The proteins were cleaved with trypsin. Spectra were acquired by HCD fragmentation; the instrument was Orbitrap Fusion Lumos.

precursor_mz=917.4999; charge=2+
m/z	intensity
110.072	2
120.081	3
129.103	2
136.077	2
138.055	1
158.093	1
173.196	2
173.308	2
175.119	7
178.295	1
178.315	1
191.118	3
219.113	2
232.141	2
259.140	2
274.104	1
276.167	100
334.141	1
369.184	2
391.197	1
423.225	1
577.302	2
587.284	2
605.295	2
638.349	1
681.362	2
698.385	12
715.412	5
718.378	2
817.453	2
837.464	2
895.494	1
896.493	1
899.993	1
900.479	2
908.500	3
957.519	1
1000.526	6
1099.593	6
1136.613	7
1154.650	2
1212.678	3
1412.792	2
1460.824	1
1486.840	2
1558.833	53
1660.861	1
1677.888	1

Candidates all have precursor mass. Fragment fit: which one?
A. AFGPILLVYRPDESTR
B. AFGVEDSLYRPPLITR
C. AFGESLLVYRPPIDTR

Option C.

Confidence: 0.99
Peak labels:
120.081	F immonium
136.077	Y immonium
158.093	y1-NH3
175.119	y1
191.118	a2
219.113	b2
259.140	y2-NH3
274.104	int. GES
276.167	y2
334.141	int. FGE
391.197	y3
423.225	int. PPID
577.302	a6
587.284	b6-H2O
605.295	b6
681.362	y6-NH3
698.385	y6
715.412	y12++
718.378	b7
817.453	b8
837.464	y7-NH3
908.500	precursor-H2O++
1000.526	y8-NH3
1099.593	y9-NH3
1136.613	b10
1212.678	y10-NH3
1412.792	y12-NH3
1558.833	b14